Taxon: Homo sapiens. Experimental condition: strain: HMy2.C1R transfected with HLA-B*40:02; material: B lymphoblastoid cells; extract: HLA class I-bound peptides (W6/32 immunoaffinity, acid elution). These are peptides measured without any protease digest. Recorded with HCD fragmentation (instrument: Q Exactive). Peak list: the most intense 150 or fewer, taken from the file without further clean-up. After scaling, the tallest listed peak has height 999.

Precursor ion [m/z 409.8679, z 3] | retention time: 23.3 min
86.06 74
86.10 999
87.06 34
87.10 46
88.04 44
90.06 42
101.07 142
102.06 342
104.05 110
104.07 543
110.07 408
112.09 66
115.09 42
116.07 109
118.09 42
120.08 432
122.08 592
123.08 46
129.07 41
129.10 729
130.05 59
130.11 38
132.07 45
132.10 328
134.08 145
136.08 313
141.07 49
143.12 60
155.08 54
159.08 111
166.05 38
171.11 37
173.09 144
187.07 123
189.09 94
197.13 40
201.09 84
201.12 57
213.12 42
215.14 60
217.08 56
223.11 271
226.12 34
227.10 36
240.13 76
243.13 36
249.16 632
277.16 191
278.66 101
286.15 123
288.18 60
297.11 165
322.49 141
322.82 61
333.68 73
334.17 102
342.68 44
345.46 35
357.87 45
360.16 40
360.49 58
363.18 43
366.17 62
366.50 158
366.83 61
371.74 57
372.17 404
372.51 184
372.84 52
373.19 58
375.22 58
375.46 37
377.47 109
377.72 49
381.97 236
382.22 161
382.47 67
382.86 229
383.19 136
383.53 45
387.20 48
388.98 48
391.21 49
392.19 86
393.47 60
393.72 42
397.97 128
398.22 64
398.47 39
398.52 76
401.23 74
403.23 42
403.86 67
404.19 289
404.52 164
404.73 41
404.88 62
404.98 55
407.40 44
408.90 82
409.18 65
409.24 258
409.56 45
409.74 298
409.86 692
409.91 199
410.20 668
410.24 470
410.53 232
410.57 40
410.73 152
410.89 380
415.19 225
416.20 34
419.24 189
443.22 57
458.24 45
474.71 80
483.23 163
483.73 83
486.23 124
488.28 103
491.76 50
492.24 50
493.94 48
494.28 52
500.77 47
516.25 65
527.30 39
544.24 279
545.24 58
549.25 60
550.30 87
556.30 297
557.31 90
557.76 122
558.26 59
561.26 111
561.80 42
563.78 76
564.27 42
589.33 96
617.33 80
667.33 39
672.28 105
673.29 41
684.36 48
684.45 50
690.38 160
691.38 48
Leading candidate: REEEQHRML (confident, 99%)
PTMs: none; Formula: C49H82N18O17S; Theoretical neutral mass: 1226.5826 Da; Precursor mass error: -0.6 ppm; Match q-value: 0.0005; Source protein: Aryl hydrocarbon receptor repressor (AHRR, A9YTQ3); Measured neutral mass: 1226.582 Da
Peak identities:
ion	m/z
y1 +L	132.10
y3 +RM	419.24
y4 +H	556.30
y4++	278.66
y5 +Q	684.36
y5++	342.68
b2 +RE	286.15
b3 +E	415.19
b4 +E	544.24
b7++ +QHR	483.23
y3-H2O	401.23
y5-NH3	667.33
y5-NH3++	334.17
b7-NH3++	474.71
a3	387.20
p-H2O+++	403.86
p-NH3+++	404.19
immonium L/I	86.10
immonium Q	101.07
immonium E	102.06
immonium M	104.05
immonium H	110.07
immonium R-NH3	112.09
immonium L/I isotope	87.10
p-NH3+++ isotope	404.52
b7++ isotope	483.73
b4 isotope	545.24
y4 isotope	557.31